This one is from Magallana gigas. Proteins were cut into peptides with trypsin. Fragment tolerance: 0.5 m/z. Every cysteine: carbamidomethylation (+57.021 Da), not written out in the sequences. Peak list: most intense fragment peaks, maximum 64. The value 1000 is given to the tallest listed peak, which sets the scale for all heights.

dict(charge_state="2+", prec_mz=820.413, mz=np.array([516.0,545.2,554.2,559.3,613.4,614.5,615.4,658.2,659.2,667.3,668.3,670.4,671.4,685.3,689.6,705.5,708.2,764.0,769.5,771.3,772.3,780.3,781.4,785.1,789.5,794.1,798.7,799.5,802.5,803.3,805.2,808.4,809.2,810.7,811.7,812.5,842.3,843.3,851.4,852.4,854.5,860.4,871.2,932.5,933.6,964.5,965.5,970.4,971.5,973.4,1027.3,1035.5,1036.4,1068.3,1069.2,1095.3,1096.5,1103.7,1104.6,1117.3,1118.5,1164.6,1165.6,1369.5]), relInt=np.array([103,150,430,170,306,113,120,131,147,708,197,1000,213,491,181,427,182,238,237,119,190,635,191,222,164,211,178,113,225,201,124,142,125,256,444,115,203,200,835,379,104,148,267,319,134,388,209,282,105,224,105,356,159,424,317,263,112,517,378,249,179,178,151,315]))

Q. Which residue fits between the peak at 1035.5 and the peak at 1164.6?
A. The observed gap, 129.1, agrees with the residue mass of glutamate (E), 129.0.

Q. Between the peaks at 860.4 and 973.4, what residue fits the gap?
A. Peak-to-peak difference 113.0; matches leucine or isoleucine (L/I), residue mass 113.1.

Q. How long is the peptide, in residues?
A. 14 residues in total.

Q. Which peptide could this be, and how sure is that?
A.
1. TENMEALAILNQHR 0.99

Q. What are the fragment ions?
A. 554.2 = y(4), 667.3 = y(5), 780.3 = y(6), 851.4 = y(7), 964.5 = y(8), 1035.5 = y(9), 1164.6 = y(10), 705.5 = y(12)^2+, 860.4 = b(8), 973.4 = b(9), 658.2 = b(6)-H2O, 659.2 = b(6)-NH3, 771.3 = b(7)-H2O, 772.3 = b(7)-NH3, 842.3 = b(8)-H2O, 811.7 = parent-H2O^2+, 668.3 = y(5) isotope, 781.4 = y(6) isotope, 852.4 = y(7) isotope, 965.5 = y(8) isotope, 1036.4 = y(9) isotope, 1165.6 = y(10) isotope

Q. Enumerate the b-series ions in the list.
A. b8 and b9.

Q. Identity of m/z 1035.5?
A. Ion y(9) is the peak at m/z 1035.5: the last 9 residues (ALAILNQHR), charge 1+.

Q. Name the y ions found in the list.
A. y4, y5, y6, y7, y8, y9, y10 and y12.